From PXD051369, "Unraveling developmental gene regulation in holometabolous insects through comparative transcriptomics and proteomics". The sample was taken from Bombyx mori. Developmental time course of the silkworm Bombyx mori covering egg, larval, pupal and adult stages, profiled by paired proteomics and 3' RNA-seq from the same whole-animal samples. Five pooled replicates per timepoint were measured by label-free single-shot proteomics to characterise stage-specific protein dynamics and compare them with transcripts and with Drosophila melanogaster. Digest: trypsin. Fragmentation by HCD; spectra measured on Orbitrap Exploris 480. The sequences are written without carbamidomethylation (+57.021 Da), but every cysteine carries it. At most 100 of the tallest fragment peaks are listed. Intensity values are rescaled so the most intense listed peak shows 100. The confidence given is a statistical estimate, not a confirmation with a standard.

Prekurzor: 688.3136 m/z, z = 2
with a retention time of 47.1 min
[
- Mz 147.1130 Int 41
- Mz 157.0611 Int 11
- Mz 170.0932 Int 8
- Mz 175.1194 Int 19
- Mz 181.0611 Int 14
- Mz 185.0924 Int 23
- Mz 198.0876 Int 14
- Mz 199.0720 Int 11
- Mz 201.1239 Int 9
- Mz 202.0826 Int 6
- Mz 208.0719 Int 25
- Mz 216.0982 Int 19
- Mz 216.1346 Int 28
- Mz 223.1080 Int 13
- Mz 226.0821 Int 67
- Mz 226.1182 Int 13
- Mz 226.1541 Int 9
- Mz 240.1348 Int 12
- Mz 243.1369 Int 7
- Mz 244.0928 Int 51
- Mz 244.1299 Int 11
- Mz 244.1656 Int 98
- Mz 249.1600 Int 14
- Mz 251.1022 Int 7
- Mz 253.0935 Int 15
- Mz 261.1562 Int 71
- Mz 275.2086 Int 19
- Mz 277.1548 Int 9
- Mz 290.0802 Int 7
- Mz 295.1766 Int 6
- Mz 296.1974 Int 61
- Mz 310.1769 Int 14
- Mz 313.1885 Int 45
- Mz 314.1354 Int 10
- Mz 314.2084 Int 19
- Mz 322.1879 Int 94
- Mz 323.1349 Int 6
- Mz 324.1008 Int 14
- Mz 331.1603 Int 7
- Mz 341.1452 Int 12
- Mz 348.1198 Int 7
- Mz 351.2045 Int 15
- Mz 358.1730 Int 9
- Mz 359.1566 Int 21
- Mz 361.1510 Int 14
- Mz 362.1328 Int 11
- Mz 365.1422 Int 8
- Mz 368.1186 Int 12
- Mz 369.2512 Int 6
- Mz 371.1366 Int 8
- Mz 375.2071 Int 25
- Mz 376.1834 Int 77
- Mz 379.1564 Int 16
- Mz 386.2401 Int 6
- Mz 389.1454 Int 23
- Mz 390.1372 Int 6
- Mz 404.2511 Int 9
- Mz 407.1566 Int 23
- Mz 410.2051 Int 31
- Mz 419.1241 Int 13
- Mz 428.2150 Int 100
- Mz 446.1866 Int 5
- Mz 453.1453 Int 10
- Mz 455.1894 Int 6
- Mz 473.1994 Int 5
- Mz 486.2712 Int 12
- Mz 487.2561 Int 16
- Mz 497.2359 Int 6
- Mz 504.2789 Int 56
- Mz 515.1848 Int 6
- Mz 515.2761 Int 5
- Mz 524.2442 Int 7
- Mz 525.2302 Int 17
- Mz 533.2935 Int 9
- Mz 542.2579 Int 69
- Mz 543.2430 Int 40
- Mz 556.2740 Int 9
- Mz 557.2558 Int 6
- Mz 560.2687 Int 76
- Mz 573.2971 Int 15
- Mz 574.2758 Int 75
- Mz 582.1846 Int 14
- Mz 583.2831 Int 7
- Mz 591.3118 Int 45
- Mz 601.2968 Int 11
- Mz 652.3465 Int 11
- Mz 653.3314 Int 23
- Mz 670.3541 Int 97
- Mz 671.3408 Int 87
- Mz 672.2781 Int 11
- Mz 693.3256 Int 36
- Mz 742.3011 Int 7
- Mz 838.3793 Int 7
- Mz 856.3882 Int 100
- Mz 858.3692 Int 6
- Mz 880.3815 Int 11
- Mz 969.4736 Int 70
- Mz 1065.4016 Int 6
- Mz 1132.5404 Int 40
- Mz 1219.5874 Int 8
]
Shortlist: {"(ac)-NSYIYCEEKK": "probable"}
Formula: C60H90N14O21S
Theoretical neutral mass: 1374.6126 Da
Mass error: +0.1 ppm
Matched intensity: 23%
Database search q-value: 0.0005
Fragment matches:
147.1130 → y1
157.0611 → b1
216.0982 → a2
226.0821 → b2-H2O
244.0928 → b2
275.2086 → y2
386.2401 → y3-H2O
389.1454 → b3-H2O
404.2511 → y3
407.1566 → b3
419.1241 → internal CEE
453.1453 → internal YCE
533.2935 → y4
582.1846 → internal YCEE
693.3256 → y5
838.3793 → y6-H2O
856.3882 → y6
969.4736 → y7
1132.5404 → y8